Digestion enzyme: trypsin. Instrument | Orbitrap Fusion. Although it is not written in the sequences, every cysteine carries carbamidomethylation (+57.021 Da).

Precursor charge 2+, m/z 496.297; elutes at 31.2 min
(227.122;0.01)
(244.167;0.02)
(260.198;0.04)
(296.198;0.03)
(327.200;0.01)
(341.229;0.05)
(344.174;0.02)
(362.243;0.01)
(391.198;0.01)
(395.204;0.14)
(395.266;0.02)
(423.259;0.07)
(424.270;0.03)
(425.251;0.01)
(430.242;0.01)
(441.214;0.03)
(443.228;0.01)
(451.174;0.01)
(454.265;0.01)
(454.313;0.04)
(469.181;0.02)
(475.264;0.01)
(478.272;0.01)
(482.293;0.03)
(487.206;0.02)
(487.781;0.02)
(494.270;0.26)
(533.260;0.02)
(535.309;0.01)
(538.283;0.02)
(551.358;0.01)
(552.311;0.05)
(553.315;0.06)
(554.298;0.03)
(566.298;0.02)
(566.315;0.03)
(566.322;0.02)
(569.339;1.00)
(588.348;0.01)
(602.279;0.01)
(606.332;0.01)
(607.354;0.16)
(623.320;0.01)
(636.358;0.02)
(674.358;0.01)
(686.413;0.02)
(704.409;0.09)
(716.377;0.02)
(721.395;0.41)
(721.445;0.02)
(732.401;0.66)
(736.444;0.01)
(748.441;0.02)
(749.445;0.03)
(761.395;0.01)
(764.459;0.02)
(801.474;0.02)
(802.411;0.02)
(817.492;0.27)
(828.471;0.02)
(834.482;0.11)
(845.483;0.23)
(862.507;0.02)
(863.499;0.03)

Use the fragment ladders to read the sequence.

The uncharged mass of the precursor at m/z 496.297 (2+) is 990.579 Da.

Take water plus a proton (19.018) as the start and read the y series from the C-terminus:
y2 260.198: +241.180 = possibly K + L/I
y3 423.259: +163.061 = Y
y4 538.283: +115.024 = D
y6 764.459: +226.176 = perhaps L/I + L/I
Beyond the last y ion, up to the whole peptide (MH+): 227.13 = possibly A + R, or L/I + N, or Q + V

In the b series, reading runs from the N-terminus and begins at a proton (1.007):
b(n) 341.229: +340.222 = an unresolved gap
b(n) 454.313: +113.084 = L/I
b(n) 569.339: +115.026 = D
b(n) 732.401: +163.062 = Y
b(n) 845.483: +113.082 = L/I
Difference between MH+ less water and the last b ion: 128.09 = K

b 341.229 plus y 764.459 differs from the neutral mass plus two protons by 113.09 = L/I

Together the steps give (227.13 Da)LLDYLK, with each open stretch written as its mass. Mass does not tell L from I, so L stands for either.

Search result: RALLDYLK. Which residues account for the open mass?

RA weighs 227.138, for the gap of 227.13.
The whole peptide comes to 990.586 Da, against 990.579 measured.

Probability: 0.99
Matched peaks:
- 260.198: y2 +LK
- 423.259: y3 +Y
- 538.283: y4 +D
- 764.459: y6 +LL
- 341.229: b3 +RAL
- 454.313: b4 +L
- 569.339: b5 +D
- 732.401: b6 +Y
- 845.483: b7 +L
- 552.311: b5-NH3
- 828.471: b7-NH3
- 704.409: a6
- 817.492: a7
- 487.781: precursor-NH3²⁺